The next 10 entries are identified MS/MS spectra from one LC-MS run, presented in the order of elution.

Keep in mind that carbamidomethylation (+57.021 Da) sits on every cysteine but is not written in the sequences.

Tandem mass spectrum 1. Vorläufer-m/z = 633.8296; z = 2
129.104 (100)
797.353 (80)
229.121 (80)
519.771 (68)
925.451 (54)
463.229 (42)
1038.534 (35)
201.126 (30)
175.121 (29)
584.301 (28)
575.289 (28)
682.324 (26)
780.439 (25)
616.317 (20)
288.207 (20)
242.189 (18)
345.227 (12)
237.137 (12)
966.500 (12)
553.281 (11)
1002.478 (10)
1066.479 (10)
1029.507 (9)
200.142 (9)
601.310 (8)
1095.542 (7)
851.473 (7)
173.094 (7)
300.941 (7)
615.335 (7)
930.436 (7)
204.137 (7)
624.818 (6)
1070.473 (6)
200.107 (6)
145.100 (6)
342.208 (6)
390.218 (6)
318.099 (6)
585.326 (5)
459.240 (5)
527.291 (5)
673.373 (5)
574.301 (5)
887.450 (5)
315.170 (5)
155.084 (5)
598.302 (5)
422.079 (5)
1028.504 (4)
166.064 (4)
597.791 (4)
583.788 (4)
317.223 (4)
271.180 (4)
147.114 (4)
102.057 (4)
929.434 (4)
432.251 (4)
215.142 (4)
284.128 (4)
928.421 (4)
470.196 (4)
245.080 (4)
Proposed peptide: VEIKDENYTR - 99%
Protein's organism: Carnobacterium maltaromaticum
Fragment matches: y1 (175.121); y4 (553.281); y5 (682.324); y6 (797.353); y7 (925.451); y7^2 (463.229); y8 (1038.534); y8^2 (519.771); b2 (229.121); b3 (342.208); b5 (585.326); y9-H2O^2 (575.289); a2 (201.126); precursor-H2O^2 (624.818); internal IK (242.189); internal DE (245.080); immonium E (102.057)

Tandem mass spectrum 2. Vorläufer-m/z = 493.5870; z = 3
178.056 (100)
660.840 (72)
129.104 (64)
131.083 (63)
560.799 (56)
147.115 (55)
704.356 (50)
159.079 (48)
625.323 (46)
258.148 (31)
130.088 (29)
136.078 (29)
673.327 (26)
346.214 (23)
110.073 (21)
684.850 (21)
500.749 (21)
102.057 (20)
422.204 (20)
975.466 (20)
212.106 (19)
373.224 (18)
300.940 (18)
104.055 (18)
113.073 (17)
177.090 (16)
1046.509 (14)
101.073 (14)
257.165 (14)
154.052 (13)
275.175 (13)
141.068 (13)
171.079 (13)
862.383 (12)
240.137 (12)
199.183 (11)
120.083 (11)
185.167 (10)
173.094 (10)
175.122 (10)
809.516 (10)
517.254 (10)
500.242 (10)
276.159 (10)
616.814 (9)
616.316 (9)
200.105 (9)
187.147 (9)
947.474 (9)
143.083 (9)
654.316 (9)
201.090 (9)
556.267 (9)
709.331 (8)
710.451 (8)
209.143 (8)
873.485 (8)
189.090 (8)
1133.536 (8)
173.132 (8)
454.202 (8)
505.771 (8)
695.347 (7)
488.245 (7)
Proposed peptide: ASAEGERDGFIAQK - 99%
Protein's organism: Carnobacterium maltaromaticum
Fragment matches: y1 (147.115); y2 (275.175); y3 (346.214); y10^2 (560.799); y11^2 (625.323); y12^2 (660.840); y13^2 (704.356); b2 (159.079); b11 (1133.536); y1-H2O (129.104); y1-NH3 (130.088); y2-H2O (257.165); y2-NH3 (258.148); y11-H2O^2 (616.316); y11-NH3^2 (616.814); y13-H2O^2 (695.347); b2-H2O (141.068); b3-H2O (212.106); a2 (131.083); internal AE-CO (173.094); internal AQ (200.105); internal AE (201.090); immonium Q (101.073); immonium E (102.057); immonium F (120.083)

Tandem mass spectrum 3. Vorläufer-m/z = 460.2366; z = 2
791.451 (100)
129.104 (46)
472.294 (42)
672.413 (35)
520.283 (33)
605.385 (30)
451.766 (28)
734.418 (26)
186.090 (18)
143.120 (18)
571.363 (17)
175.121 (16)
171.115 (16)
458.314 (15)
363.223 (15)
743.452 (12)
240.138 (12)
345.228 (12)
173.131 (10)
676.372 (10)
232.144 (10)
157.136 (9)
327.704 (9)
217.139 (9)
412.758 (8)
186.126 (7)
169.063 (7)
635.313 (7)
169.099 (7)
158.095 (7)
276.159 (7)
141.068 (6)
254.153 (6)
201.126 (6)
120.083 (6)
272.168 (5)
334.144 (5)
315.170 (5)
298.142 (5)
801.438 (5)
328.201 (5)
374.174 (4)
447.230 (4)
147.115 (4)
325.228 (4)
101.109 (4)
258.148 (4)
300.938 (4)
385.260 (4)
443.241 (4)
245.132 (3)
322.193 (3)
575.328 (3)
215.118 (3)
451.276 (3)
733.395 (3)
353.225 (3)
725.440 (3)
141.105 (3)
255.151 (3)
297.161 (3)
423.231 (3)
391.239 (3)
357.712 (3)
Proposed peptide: ANVDPFEK - 90%
Fragment matches: y1 (147.115); y2 (276.159); y3 (423.231); y4 (520.283); y5 (635.313); b2 (186.090); y1-H2O (129.104); y2-H2O (258.148); b2-NH3 (169.063); a2 (158.095); immonium K (101.109); immonium F (120.083)
Probably co-isolated: KGEFLIGR/2 at m/z 460.28, with y1 (175.121); b2 (186.126); y2 (232.144); b3 (315.170); y3 (345.228); y4 (458.314); b5 (575.328); y5 (605.385); y7 (791.451)

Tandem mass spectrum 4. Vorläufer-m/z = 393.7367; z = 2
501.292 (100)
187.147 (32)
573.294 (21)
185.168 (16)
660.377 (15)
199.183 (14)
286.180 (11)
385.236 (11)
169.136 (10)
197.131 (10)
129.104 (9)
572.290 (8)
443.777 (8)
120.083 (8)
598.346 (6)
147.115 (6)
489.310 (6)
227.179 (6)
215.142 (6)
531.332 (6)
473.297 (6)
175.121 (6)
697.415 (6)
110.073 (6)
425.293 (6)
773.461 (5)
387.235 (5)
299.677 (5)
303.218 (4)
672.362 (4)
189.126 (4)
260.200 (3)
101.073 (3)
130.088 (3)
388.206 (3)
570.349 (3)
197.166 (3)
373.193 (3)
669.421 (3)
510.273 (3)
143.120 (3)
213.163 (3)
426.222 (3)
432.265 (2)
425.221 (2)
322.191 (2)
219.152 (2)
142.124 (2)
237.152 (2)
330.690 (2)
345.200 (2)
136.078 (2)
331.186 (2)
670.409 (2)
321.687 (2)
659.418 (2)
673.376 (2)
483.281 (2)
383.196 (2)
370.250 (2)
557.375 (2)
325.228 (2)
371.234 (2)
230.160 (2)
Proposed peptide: KMAGIPVA - 99%
Protein's organism: Carnobacterium maltaromaticum
Fragment matches: y2 (189.126); y3 (286.180); b3 (331.186); b4 (388.206); b5 (501.292); b6 (598.346); b6^2 (299.677); b7 (697.415); b5-H2O (483.281); a5 (473.297); a6 (570.349); a7 (669.421); internal MAGI (373.193)

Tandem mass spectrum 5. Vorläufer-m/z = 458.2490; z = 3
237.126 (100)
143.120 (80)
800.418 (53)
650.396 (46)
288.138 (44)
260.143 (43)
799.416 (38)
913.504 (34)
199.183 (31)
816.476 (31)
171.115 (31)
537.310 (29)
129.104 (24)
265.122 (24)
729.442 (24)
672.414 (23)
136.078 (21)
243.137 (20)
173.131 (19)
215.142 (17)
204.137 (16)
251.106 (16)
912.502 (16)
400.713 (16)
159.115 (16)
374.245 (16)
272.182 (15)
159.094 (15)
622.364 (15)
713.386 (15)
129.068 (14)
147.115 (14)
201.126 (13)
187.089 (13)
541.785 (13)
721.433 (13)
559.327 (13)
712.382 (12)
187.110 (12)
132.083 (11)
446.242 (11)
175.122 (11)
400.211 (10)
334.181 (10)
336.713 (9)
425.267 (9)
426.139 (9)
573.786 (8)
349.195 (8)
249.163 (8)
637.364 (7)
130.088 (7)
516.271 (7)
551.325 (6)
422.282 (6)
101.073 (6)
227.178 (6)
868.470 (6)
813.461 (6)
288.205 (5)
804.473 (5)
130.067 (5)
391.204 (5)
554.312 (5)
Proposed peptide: IIDYM[+15.9949]VAEFKK - 90%
Fragment matches: y1 (147.115); y3 (422.282); y4 (551.325); y5 (622.364); y6 (721.433); y7 (868.470); y8^2 (516.271); y9^2 (573.786); b2 (227.178); y1-H2O (129.104); y1-NH3 (130.088); y7-CH4SO (804.473); y9-CH4SO^2 (541.785); a2 (199.183); immonium Y (136.078)
Probably co-isolated: AVTWISGTEHIR/3 at m/z 457.25, with b2 (171.115); y1 (175.122); y2 (288.205); y3 (425.267); y4 (554.312); y6 (712.382); y7 (799.416); y8 (912.502)

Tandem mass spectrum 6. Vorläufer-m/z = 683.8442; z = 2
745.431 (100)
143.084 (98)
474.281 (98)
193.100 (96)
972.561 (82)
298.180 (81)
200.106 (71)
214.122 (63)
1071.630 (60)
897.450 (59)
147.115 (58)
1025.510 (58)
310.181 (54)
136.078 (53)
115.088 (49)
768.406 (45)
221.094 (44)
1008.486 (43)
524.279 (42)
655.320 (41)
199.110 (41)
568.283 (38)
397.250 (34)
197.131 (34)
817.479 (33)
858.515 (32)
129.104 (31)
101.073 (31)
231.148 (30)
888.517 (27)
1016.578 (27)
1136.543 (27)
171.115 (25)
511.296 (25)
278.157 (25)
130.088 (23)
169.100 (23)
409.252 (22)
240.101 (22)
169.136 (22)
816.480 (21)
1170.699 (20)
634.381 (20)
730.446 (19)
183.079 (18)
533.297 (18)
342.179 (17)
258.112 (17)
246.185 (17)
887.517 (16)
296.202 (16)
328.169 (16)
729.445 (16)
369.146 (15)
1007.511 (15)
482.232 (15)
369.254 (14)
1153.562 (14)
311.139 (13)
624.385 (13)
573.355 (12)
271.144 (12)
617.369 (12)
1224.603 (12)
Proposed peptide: AAAQQELMDVYK - 99%
Protein's organism: Carnobacterium maltaromaticum
Fragment matches: y1 (147.115); y2 (310.181); y3 (409.252); y4 (524.279); y5 (655.320); y6 (768.406); y7 (897.450); y8 (1025.510); y9 (1153.562); y10 (1224.603); b2 (143.084); b3 (214.122); b4 (342.179); y1-H2O (129.104); y1-NH3 (130.088); y8-NH3 (1008.486); y9-NH3 (1136.543); y9-H2O^2 (568.283); a2 (115.088); internal AAQ (271.144); immonium Q (101.073); immonium Y (136.078)

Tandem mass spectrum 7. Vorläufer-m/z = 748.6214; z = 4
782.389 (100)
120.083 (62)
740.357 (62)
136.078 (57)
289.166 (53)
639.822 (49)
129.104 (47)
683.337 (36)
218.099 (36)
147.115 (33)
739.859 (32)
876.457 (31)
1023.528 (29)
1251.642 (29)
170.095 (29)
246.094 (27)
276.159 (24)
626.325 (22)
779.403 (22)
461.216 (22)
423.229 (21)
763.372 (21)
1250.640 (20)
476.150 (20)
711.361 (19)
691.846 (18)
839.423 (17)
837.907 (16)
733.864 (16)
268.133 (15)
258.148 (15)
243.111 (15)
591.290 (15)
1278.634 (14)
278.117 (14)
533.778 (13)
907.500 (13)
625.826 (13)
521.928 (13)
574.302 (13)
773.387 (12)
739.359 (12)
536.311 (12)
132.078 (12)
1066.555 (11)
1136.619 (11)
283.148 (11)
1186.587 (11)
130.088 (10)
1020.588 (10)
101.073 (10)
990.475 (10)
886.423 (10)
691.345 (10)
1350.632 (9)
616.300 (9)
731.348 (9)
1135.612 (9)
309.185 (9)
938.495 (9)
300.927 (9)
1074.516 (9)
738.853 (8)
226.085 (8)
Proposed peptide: VKSDADFIFYNQPTSPDGAVQHLGDNR - 99%
Protein's organism: Carnobacterium maltaromaticum
Fragment matches: y2 (289.166); y4 (461.216); y5 (574.302); y6 (711.361); y7 (839.423); y8 (938.495); y10 (1066.555); y10^2 (533.778); y11^2 (591.290); y12 (1278.634); y12^2 (639.822); y13^2 (683.337); y14^2 (733.864); y15^2 (782.389); y15^3 (521.928); b6 (616.300); b7 (763.372); b8 (876.457); b9 (1023.528); b10 (1186.587); y15-H2O^2 (773.387); y16-NH3^2 (837.907); internal NQ (243.111); internal YN (278.117); immonium Q (101.073); immonium F (120.083); immonium Y (136.078)
Probably co-isolated: NMDDLKNELFEK/2 at m/z 748.37, with y1 (147.115); b2 (246.094); y2 (276.159); y3 (423.229); b4 (476.150); y4 (536.311); y6 (779.403); y7 (907.500); y8 (1020.588); y9 (1135.612); y10 (1250.640)

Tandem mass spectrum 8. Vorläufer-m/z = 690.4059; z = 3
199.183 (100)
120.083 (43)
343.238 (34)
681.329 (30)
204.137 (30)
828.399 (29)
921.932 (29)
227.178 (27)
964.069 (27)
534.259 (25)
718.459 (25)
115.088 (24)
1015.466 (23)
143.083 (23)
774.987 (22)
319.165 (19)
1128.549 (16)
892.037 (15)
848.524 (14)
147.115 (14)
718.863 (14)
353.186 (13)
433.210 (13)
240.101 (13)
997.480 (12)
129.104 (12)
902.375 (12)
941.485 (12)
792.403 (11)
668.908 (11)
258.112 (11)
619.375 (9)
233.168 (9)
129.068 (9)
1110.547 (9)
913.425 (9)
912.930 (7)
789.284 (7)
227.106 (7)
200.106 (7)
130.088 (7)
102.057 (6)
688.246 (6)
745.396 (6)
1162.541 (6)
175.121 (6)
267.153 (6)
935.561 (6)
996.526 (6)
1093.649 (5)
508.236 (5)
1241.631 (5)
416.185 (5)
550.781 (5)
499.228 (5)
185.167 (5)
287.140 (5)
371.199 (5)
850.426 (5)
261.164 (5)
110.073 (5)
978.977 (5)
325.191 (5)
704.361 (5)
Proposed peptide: AAGSSFIVVGRPITLAADPVK - 90%
Protein's organism: Carnobacterium maltaromaticum
Fragment matches: y1 (147.115); y3 (343.238); y12^2 (619.375); y13^2 (668.908); y15^2 (774.987); y16^2 (848.524); y17^2 (892.037); y18^2 (935.561); y19^2 (964.069); b2 (143.083); b3 (200.106); b4 (287.140); y1-H2O (129.104); y1-NH3 (130.088); a2 (115.088); internal AAD (258.112); internal LAAD (371.199); immonium F (120.083)

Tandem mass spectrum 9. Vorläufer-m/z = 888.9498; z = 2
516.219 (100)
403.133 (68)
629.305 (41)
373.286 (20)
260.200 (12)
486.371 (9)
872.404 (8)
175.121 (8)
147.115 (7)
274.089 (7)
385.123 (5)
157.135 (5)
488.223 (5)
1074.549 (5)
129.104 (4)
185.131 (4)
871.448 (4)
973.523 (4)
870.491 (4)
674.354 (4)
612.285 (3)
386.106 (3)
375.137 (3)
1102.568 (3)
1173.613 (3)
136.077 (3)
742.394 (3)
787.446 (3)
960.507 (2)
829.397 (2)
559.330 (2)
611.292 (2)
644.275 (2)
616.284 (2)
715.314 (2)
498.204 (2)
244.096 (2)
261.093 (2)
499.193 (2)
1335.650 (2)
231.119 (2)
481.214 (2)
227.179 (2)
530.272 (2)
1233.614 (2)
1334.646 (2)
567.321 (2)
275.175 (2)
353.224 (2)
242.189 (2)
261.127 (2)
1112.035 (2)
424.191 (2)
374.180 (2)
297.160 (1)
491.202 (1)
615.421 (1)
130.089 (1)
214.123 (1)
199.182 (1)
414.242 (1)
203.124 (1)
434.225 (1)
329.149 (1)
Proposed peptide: ALEGATMEWIDGNLGAK picked at isotope +1 - 90%
Fragment matches: y1 (147.115); y3 (275.175); y6 (559.330); y7 (674.354); y8 (787.446); y9 (973.523); y10 (1102.568); y11 (1233.614); y12 (1334.646); b2 (185.131); y1-H2O (129.104); y1-NH3 (130.089); a2 (157.135); y12+i (1335.650)

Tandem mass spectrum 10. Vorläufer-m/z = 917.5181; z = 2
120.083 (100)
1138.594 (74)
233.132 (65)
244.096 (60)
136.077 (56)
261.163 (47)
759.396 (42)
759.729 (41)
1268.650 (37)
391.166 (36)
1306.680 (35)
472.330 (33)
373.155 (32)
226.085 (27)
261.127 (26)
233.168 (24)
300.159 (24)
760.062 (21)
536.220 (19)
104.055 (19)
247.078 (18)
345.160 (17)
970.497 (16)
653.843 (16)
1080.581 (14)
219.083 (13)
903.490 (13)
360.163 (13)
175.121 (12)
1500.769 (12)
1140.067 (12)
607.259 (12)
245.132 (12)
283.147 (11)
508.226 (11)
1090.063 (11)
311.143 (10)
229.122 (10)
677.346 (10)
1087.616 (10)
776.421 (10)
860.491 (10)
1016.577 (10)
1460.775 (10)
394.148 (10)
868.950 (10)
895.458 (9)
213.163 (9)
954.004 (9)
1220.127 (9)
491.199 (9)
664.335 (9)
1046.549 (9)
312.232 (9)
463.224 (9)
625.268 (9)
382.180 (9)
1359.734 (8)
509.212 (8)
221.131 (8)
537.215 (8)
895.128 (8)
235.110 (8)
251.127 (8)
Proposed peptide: IFITGNTAIDALQETVK - 90%
Protein's organism: Carnobacterium maltaromaticum
Fragment matches: y8 (903.490); y9 (1016.577); y10 (1087.616); y13 (1359.734); y14 (1460.775); b2 (261.163); a2 (233.168); immonium F (120.083)

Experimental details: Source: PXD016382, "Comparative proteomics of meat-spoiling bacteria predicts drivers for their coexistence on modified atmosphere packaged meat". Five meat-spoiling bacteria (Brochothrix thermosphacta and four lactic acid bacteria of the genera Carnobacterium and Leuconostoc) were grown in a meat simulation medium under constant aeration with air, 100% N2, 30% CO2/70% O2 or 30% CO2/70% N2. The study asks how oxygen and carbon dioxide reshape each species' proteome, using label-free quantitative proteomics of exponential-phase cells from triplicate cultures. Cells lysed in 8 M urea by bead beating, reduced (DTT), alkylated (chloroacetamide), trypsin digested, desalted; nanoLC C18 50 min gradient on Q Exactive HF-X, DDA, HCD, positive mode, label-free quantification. Digestion of the proteins employed trypsin. MS instrument: Q Exactive HF-X | fragmentation: HCD.